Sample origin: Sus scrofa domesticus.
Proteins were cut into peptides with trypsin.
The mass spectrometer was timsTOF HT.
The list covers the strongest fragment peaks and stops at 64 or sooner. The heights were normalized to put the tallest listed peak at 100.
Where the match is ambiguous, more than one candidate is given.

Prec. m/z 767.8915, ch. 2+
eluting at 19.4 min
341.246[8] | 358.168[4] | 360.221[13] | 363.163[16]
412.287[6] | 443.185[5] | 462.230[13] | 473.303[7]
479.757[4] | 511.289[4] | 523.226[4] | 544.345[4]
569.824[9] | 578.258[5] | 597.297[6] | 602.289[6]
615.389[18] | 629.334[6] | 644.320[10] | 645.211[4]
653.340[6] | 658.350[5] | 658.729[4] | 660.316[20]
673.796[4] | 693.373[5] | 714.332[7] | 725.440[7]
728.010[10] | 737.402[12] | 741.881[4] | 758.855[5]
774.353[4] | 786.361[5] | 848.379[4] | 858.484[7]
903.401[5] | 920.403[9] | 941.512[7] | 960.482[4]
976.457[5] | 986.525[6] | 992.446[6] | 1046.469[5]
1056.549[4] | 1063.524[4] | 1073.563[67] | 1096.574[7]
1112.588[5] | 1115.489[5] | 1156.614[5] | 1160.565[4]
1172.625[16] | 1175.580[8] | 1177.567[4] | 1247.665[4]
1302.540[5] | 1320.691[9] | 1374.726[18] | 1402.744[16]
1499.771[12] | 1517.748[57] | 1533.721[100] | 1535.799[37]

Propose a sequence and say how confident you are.
SQFVSENQAALKVN, secure, 99%

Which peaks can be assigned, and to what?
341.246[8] ? | 358.168[4] ? | 360.221[13] y3 | 363.163[16] b3
412.287[6] ? | 443.185[5] int. ENQA | 462.230[13] b4 | 473.303[7] y4
479.757[4] ? | 511.289[4] ? | 523.226[4] ? | 544.345[4] y5
569.824[9] ? | 578.258[5] ? | 597.297[6] ? | 602.289[6] ?
615.389[18] y6 | 629.334[6] ? | 644.320[10] ? | 645.211[4] ?
653.340[6] ? | 658.350[5] ? | 658.729[4] ? | 660.316[20] ?
673.796[4] ? | 693.373[5] ? | 714.332[7] ? | 725.440[7] ?
728.010[10] ? | 737.402[12] ? | 741.881[4] ? | 758.855[5] ?
774.353[4] b7-18 | 786.361[5] ? | 848.379[4] ? | 858.484[7] ?
903.401[5] b8-17 | 920.403[9] b8 | 941.512[7] ? | 960.482[4] ?
976.457[5] ? | 986.525[6] y9 | 992.446[6] ? | 1046.469[5] ?
1056.549[4] y10-17 | 1063.524[4] ? | 1073.563[67] y10 | 1096.574[7] ?
1112.588[5] ? | 1115.489[5] ? | 1156.614[5] ? | 1160.565[4] ?
1172.625[16] y11 | 1175.580[8] b11 | 1177.567[4] ? | 1247.665[4] ?
1302.540[5] ? | 1320.691[9] ? | 1374.726[18] ? | 1402.744[16] b13
1499.771[12] ? | 1517.748[57] ? | 1533.721[100] ? | 1535.799[37] ?